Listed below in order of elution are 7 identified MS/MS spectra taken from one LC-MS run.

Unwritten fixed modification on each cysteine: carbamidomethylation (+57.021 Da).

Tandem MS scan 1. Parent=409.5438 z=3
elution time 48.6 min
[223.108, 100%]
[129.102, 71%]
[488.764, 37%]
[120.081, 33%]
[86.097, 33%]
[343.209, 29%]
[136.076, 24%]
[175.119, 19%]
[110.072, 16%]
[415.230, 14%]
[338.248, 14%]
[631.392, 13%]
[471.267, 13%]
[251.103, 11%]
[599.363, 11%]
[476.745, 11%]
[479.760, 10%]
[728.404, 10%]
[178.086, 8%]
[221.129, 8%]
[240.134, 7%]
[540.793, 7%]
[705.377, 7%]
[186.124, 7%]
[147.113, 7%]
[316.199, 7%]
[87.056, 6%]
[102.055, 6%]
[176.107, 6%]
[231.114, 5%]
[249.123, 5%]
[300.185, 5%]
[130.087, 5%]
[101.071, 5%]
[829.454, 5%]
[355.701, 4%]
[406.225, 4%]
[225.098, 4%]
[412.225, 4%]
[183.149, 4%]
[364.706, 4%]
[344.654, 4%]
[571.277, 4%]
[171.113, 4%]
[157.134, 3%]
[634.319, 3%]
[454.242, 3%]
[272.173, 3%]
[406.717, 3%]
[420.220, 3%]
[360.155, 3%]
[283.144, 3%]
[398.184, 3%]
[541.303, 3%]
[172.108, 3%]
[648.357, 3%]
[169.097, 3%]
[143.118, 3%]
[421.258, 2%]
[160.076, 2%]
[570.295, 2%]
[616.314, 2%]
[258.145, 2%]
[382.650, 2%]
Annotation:
mz,ion
175.119,y1+
343.209,y3+
172.108,y3++
471.267,y4+
599.363,y5+
300.185,y5++
728.404,y6+
364.706,y6++
829.454,y7+
415.230,y7++
488.764,y8++
570.295,y9++
251.103,b2+
454.242,y4-NH3+
355.701,y6-H2O++
406.225,y7-H2O++
406.717,y7-NH3++
479.760,y8-H2O++
223.108,a2+
169.097,int PA
221.129,int FT-CO
231.114,int FT-H2O
240.134,int EK-H2O
249.123,int FT
258.145,int EK
101.071,immonium Q
102.055,immonium E
120.081,immonium F
136.076,immonium Y
Sequence: SYFTEKQPAR
Confidence: firm
Backbone bonds with an ion: 8 of 9 | Residues the ladder does not order: P8-A9

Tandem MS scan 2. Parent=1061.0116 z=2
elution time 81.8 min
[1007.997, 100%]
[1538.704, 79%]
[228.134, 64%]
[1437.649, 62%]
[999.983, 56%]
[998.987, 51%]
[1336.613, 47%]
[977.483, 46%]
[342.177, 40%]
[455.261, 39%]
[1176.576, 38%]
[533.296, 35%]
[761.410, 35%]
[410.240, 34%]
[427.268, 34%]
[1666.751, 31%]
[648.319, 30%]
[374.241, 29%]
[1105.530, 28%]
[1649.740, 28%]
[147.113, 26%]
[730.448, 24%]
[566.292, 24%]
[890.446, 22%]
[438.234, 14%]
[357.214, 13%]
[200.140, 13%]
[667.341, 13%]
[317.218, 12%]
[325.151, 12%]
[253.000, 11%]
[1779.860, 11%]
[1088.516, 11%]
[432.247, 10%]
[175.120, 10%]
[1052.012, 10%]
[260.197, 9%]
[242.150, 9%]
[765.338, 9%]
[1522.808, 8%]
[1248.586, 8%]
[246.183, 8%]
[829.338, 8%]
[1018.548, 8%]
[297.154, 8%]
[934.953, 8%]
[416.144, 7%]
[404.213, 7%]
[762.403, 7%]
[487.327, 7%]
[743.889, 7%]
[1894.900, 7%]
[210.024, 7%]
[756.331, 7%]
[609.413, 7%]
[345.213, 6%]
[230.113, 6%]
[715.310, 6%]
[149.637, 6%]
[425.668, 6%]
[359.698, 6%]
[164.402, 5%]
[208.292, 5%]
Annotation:
mz,ion
147.113,y1+
246.183,y2+
317.218,y3+
432.247,y4+
533.296,y5+
648.319,y6+
761.410,y7+
890.446,y8+
977.483,y9+
1105.530,y10+
1176.576,y11+
1336.613,y12+
1437.649,y13+
1538.704,y14+
1666.751,y15+
1779.860,y16+
228.134,b3+
342.177,b4+
455.261,b5+
1088.516,y10-NH3+
1649.740,y15-NH3+
325.151,b4-NH3+
438.234,b5-NH3+
566.292,b6-NH3+
667.341,b7-NH3+
200.140,a3+
427.268,a5+
1052.012,parent-H2O++
230.113,int QT
242.150,int LQ
Sequence: GGINLQTTCAQSELDTDAVK
Confidence: firm
Backbone bonds with an ion: 17 of 19 | Residues the ladder does not order: G1-I3

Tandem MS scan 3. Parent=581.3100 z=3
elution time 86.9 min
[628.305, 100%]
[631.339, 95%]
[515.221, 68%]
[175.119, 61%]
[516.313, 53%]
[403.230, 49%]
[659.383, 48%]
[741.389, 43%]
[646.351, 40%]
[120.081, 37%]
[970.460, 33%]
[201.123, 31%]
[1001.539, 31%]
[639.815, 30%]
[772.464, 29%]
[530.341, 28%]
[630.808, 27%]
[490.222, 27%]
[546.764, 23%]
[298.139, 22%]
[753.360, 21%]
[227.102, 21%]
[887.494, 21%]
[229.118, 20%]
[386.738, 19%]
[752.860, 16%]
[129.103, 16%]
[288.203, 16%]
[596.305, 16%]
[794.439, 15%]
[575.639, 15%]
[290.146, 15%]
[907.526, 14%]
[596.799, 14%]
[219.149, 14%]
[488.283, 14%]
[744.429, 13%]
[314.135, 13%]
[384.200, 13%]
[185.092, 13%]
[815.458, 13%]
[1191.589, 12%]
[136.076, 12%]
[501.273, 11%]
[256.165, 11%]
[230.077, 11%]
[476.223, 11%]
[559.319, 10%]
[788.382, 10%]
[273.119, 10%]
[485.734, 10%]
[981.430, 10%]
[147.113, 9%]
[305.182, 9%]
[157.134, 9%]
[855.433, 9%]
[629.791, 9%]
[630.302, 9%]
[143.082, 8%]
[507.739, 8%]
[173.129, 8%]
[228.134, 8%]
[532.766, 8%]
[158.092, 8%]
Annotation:
mz,ion
147.113,y1+
530.341,y4+
659.383,y5+
772.464,y6+
386.738,y6++
887.494,y7+
1001.539,y8+
501.273,y8++
515.221,b4+
628.305,b5+
741.389,b6+
855.433,b7+
970.460,b8+
485.734,b8++
129.103,y1-H2O+
575.639,parent-NH3+++
Sequence: RQDDILNDLENLRK
Confidence: firm
Backbone bonds with an ion: 8 of 13 | Residues the ladder does not order: R1-D4, N11-R13

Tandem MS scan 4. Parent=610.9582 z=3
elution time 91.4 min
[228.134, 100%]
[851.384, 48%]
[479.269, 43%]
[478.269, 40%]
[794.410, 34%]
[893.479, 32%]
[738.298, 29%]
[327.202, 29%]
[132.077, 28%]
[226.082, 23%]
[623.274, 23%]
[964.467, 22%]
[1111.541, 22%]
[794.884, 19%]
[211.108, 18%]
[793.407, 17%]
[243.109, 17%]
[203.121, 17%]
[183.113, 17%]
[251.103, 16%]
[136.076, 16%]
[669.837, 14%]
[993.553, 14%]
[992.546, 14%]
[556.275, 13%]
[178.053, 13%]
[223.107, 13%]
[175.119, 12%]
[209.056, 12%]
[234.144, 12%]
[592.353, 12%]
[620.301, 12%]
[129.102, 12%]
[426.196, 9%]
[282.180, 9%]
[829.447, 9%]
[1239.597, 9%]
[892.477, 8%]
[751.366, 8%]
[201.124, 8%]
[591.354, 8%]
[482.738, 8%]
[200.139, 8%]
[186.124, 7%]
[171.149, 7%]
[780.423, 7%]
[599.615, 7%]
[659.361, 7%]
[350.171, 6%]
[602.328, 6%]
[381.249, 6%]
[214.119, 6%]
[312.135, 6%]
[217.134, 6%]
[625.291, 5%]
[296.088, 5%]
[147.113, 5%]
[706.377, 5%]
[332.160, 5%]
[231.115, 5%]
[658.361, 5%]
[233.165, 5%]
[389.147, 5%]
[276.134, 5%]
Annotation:
mz,ion
175.119,y1+
623.274,y4+
738.298,y5+
851.384,y6+
426.196,y6++
964.467,y7+
482.738,y7++
1111.541,y8+
556.275,y8++
1239.597,y9+
620.301,y9++
669.837,y10++
751.366,y11++
794.884,y12++
243.109,b2+
226.082,b2-NH3+
332.160,int SYV-H2O
350.171,int SYV
389.147,int LDC
136.076,immonium Y
Sequence: NQSYVQFILDCCKR
Confidence: firm
Backbone bonds with an ion: 10 of 13 | Residues the ladder does not order: N1-Q2, C11-K13

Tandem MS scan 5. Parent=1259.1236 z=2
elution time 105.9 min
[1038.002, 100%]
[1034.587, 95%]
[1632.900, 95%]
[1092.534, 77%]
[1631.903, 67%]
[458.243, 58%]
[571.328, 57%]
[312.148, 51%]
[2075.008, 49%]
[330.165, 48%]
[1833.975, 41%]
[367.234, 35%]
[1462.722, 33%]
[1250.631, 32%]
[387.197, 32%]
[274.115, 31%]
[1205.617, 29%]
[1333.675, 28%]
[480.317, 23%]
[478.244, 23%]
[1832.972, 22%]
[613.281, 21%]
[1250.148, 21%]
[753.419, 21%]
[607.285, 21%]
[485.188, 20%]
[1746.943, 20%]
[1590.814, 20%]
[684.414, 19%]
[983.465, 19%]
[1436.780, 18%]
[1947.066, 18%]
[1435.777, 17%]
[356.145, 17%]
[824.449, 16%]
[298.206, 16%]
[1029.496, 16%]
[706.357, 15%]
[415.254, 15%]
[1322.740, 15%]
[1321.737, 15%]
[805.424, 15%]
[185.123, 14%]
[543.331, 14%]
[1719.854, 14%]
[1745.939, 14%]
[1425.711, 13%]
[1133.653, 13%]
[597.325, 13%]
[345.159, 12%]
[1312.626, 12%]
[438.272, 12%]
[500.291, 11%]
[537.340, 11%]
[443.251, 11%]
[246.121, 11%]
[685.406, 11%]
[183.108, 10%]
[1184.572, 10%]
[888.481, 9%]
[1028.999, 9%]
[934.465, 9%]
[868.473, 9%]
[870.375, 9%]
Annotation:
mz,ion
478.244,y4+
607.285,y5+
706.357,y6+
805.424,y7+
934.465,y8+
1092.534,y10+
1205.617,y11+
1333.675,y12+
1462.722,y13+
1590.814,y14+
1719.854,y15+
2075.008,y18+
1038.002,y18++
330.165,b3+
443.251,b4+
1184.572,b10+
1312.626,b11+
1425.711,b12+
1028.999,y18-H2O++
1029.496,y18-NH3++
415.254,a4+
356.145,int PEE
485.188,int PEEE
613.281,int PEEEK
Sequence: ISEIPEEEKEQIGTEVVEAMTR
Confidence: firm
Backbone bonds with an ion: 13 of 21 | Residues the ladder does not order: I1-E3, P5-E7, G13-T14, A19-R22
Probably co-isolated: AIICIISNPVNSTVPIASEVYKK (2+), giving y3+ 438.272, b4+ 458.243, y4+ 537.340, b5+ 571.328, b6+ 684.414, y6+ 753.419, y7+ 824.449, y9+ 1034.587, y10+ 1133.653, y12+ 1321.737, y13+ 1435.777, y15+ 1631.903, y16+ 1745.939, y17+ 1832.972

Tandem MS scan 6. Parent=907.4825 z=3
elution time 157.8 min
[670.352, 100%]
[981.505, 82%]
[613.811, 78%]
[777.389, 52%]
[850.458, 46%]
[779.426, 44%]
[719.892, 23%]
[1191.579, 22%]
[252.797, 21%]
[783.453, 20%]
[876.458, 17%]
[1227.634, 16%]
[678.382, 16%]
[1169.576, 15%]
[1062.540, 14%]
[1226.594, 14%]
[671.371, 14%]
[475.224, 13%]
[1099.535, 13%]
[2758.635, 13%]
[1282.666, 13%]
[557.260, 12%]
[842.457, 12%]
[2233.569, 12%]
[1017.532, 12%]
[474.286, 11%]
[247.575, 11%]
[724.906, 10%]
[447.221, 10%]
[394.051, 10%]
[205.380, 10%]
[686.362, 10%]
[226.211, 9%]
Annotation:
mz,ion
678.382,y6+
779.426,y7+
850.458,y8+
981.505,y9+
1282.666,y12+
670.352,b6+
1226.594,b11+
1017.532,y19-NH3++
Sequence: IPNPTFSQVNQLVSTIMATSTTTLR
Confidence: good
Backbone bonds with an ion: 7 of 24 | Residues the ladder does not order: I1-F6, S7-Q11, L12-V13, S14-I16, S20-R25

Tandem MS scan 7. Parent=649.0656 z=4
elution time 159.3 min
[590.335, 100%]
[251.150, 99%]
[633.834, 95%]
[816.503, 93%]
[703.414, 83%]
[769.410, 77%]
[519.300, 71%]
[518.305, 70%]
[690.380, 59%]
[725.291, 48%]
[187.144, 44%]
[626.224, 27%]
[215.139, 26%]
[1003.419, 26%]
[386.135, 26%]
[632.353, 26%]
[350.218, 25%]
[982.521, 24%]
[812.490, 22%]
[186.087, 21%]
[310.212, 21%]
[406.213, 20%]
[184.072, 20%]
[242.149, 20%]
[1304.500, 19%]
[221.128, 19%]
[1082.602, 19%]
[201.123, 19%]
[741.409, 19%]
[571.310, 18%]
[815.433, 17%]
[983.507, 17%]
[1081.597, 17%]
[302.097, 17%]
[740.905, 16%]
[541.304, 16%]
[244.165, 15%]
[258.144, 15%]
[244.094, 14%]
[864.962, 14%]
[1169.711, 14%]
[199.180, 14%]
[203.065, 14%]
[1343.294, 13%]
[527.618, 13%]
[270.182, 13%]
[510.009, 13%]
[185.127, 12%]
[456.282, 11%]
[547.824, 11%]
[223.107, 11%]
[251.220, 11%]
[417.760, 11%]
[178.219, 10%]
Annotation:
mz,ion
406.213,y3+
519.300,y4+
590.335,y5+
703.414,y6+
816.503,y7+
215.139,b2+
456.282,b4+
571.310,b5+
1003.419,b9+
1304.500,b12+
258.144,y2-NH3+
310.212,b3-H2O+
187.144,a2+
302.097,int DDA
Sequence: ITLQDSDDDADDLCTVIIALMQK
Confidence: good
Backbone bonds with an ion: 10 of 22 | Residues the ladder does not order: I1-T2, L3-Q4, S6-D9, A10-D12, L13-V16, M21-K23

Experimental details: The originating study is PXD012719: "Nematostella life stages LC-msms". Sample origin: Nematostella vectensis. The protease here was trypsin. Acquisition: HCD on Q Exactive.